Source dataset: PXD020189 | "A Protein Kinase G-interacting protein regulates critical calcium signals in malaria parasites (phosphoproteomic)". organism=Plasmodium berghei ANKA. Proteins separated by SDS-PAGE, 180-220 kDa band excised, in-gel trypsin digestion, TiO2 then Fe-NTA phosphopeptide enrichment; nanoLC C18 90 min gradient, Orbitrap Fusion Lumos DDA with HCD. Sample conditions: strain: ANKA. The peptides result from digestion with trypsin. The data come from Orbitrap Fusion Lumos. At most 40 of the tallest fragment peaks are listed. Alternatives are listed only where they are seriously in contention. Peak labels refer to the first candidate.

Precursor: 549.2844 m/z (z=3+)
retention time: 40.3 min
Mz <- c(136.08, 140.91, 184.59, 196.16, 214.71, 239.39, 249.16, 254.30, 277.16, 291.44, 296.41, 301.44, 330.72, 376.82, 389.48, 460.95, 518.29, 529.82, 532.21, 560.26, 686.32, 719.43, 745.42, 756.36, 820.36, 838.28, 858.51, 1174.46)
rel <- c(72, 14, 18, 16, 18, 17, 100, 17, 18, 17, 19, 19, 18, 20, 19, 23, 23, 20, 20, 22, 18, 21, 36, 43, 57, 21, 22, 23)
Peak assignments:
mz,ion
518.29,y4+
529.82,y9++
745.42,y6+
858.51,y7+
Candidates, best first: {"NQESESLINIKNEK": 0.90}
Molecular formula: C68H116N20O27 | Theoretical neutral mass: 1644.8319 Da | Error: -0.3 ppm | Matched intensity: 14% | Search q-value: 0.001 | Organism: Plasmodium berghei | Order not shown by the fragments: N1-E5, S6-L7, N9-I10, K11-K14